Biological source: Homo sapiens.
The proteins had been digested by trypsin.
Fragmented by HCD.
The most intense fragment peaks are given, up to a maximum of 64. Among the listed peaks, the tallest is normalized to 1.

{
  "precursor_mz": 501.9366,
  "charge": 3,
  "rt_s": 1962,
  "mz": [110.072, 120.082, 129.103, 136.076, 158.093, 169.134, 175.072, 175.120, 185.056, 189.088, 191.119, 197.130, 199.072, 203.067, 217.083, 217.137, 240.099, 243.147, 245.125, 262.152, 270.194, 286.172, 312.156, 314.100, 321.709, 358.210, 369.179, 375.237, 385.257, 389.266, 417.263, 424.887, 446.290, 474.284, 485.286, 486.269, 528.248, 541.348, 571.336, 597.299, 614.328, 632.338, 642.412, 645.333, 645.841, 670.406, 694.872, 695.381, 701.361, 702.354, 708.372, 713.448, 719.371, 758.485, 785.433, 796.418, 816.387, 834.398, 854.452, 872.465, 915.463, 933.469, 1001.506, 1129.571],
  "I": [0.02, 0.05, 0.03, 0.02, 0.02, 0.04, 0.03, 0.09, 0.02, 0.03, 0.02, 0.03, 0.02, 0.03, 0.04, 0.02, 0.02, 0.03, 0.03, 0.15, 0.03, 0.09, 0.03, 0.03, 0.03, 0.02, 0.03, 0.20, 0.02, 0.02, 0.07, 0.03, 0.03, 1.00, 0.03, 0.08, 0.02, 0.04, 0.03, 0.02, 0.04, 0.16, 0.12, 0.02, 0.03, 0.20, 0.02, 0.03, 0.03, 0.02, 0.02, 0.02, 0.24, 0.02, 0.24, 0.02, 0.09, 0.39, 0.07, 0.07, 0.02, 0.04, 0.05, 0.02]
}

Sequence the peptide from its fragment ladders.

The precursor appears at m/z 501.9366 with charge 3+; its neutral mass is 1502.788 Da.

y ions read from the C-terminal end; the starting point is water plus a proton (19.018):
y1 175.120: +156.102 = R
y2 262.152: +87.032 = S
y3 375.237: +113.085 = L/I
y5 632.338: +257.101 = a gap that may be A + W, or C(+57.02) + P, or E + Q (this step gives no order)
y6 719.371: +87.033 = S
y7 834.398: +115.027 = D
y8 933.469: +99.071 = V
Gap between the last y ion and the whole peptide (MH+): 570.33 = an open gap

b series, reading in from the N-terminus, initial value a proton (1.007):
b2 270.194: +269.187 = a gap that may be L/I + R (this step gives no order)
b3 417.263: +147.069 = F
b4 474.284: +57.021 = G
b5 571.336: +97.052 = P
b6 670.406: +99.070 = V
b7 785.433: +115.027 = D
b8 872.465: +87.032 = S
b9 1001.506: +129.041 = E
b10 1129.571: +128.065 = Q
Gap from the last b ion to MH+ - H2O: 356.21 = an open gap

From these steps alone: [269.187]FGPVDSEQLSR. I and L are not distinguished.

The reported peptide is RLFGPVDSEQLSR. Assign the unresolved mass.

RL accounts for the 269.187 gap (calc. 269.185).
The peptide's calculated mass is 1502.784 Da.

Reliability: high, 99%
Assigned peaks: y1 = 175.120 | y2 = 262.152 | y3 = 375.237 | y5 = 632.338 | y6 = 719.371 | y7 = 834.398 | y8 = 933.469 | b2 = 270.194 | b3 = 417.263 | b4 = 474.284 | b5 = 571.336 | b5 2+ = 286.172 | b6 = 670.406 | b7 = 785.433 | b8 = 872.465 | b9 = 1001.506 | b10 = 1129.571 | y1-NH3 = 158.093 | y2-NH3 = 245.125 | y3-NH3 = 358.210 | y4-H2O = 485.286 | y4-NH3 = 486.269 | y4-H2O 2+ = 243.147 | y5-H2O = 614.328 | y6-H2O = 701.361 | y7-H2O = 816.387 | y8-H2O = 915.463 | b8-H2O = 854.452 | a3 = 389.266 | a4 = 446.290 | a6 = 642.412 | internal-PV-CO = 169.134 | internal-DS-CO = 175.072 | internal-DS-H2O = 185.056 | internal-SE-CO = 189.088 | internal-PV = 197.130 | internal-SE-H2O = 199.072 | internal-DS = 203.067 | internal-SE = 217.083 | internal-PVD = 312.156 | internal-GPVD = 369.179 | imm F = 120.082